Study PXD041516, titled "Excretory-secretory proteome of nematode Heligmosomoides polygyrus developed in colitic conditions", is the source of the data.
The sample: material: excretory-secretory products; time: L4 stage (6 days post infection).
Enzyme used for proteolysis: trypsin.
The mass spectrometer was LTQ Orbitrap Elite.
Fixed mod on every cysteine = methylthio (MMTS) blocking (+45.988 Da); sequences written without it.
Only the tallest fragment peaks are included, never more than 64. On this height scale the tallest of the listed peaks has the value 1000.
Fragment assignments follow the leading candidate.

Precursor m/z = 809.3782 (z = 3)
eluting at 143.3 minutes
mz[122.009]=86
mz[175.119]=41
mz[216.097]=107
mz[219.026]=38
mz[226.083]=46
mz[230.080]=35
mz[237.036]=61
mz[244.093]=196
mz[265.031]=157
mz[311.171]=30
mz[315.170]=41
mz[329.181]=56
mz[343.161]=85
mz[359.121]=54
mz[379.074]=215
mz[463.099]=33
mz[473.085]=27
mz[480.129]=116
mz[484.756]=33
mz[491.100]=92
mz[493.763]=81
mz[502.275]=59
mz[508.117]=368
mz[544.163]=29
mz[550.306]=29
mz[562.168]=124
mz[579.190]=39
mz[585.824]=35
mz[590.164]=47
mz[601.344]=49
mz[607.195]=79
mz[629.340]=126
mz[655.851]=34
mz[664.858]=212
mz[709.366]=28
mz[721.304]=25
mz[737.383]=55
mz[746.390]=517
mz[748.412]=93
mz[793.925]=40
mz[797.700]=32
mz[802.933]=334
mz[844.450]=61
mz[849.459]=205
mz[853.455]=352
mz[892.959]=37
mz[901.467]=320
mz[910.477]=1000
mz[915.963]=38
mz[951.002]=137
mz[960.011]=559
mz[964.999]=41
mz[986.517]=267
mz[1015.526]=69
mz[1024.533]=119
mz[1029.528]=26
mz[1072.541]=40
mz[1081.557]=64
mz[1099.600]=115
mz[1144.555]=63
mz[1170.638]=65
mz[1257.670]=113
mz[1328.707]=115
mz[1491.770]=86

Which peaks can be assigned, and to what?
[(122.01, "a1"), (175.12, "y1"), (216.10, "int. NT"), (226.08, "int. NE-H2O"), (230.08, "int. DN"), (237.04, "a2"), (244.09, "int. NE"), (265.03, "b2"), (311.17, "int. NTL-H2O"), (329.18, "int. NTL"), (343.16, "int. NEV"), (359.12, "int. DNE"), (379.07, "b3"), (484.76, "y8-H2O^2"), (493.76, "y8^2"), (502.28, "y4"), (508.12, "b4"), (550.31, "y9^2"), (585.82, "y10^2"), (590.16, "b5-NH3"), (601.34, "y5"), (629.34, "y11^2"), (655.85, "y12-H2O^2"), (664.86, "y12^2"), (737.38, "y13-H2O^2"), (746.39, "y13^2"), (748.41, "y6"), (793.93, "y14-H2O^2"), (802.93, "y14^2"), (844.45, "y15-H2O^2"), (849.46, "y7"), (853.46, "y15^2"), (901.47, "y16-H2O^2"), (910.48, "y16^2"), (951.00, "y17-H2O^2"), (960.01, "y17^2"), (986.52, "y8"), (1015.53, "y18-H2O^2"), (1024.53, "y18^2"), (1072.54, "y19-H2O^2"), (1081.56, "y19^2"), (1099.60, "y9"), (1170.64, "y10"), (1257.67, "y11"), (1328.71, "y12"), (1491.77, "y13")]

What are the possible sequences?
CDNEVNTLYASALHTFVNNVR [0.99]

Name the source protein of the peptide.
FAD_binding_3 domain-containing protein (HPBE_LOCUS4732, A0A183FED7), residues 68 to 88.